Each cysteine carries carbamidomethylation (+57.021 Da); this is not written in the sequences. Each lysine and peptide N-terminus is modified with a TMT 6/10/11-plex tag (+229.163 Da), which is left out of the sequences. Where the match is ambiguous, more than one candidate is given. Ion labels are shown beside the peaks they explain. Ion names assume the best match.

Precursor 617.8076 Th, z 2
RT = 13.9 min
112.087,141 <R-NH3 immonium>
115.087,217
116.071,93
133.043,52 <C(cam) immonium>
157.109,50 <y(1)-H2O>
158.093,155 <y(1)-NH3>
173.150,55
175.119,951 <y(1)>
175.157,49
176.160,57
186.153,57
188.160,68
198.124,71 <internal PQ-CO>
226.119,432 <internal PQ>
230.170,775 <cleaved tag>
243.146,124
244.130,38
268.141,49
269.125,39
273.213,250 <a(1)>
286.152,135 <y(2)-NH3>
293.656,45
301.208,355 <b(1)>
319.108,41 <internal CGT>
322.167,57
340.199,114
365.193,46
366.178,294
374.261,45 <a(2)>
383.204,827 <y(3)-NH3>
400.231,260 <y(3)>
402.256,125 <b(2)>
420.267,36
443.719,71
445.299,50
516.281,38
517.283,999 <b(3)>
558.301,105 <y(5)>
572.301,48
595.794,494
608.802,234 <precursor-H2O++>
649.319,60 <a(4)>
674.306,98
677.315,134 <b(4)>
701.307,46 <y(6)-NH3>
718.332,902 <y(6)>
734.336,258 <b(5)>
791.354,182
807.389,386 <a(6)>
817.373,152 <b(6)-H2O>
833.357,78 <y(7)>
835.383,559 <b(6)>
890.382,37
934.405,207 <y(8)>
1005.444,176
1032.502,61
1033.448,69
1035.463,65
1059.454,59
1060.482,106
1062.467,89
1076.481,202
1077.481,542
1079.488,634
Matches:
1. ATDCGTPQR [99%]
Mass error: +2.6 ppm | Matched intensity: 66% | Backbone bonds with an ion: 7 of 8 | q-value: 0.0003 | Protein: Soluble scavenger receptor cysteine-rich domain-containing protein SSC5D (LOC102083301, I3KDX6) | Protein positions: 474-482

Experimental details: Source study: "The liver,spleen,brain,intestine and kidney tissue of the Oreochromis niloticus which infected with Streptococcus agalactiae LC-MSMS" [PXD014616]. Organism(s): Oreochromis niloticus niloticus. Recorded for this sample: fraction: 5. The proteins had been digested by trypsin. Instrument = Q Exactive; fragmentation = HCD.